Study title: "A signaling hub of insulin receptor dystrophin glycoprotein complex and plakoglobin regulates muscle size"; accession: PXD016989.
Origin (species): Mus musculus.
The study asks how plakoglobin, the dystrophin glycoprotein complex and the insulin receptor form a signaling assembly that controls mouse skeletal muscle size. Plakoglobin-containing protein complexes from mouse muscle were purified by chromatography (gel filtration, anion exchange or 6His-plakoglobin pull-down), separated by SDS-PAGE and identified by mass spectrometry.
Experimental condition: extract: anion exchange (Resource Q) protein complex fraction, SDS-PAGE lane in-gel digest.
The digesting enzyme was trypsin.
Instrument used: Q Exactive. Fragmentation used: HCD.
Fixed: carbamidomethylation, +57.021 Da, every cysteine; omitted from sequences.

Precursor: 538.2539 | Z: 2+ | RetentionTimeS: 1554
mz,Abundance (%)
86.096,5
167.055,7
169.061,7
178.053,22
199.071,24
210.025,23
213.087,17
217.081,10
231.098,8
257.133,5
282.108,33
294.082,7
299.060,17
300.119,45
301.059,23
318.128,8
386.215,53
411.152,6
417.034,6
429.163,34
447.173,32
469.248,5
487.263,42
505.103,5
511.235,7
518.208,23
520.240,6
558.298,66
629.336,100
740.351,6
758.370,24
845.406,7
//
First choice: (+27.99)-TTSEAATPNR
Chance of being right: 90%
Competing matches: none close
Modified residues: formylation on the N-terminus | Mass error: -0.9 ppm | Matched intensity: 73% | Protein match: Myomesin 2 (Myom2, Q14BI5) | Protein's organism: Mus musculus | Measured neutral mass: 1074.493 Da
Peak annotations:
629.336: y6
558.298: y5
386.215: y3
300.119: b3-H2O
487.263: y4
429.163: b4-H2O
447.173: b4
758.370: y7
199.071: int SE-H2O
518.208: b5
213.087: b2-H2O
217.081: int SE
318.128: b3
231.098: b2
845.406: y8
469.248: y4-H2O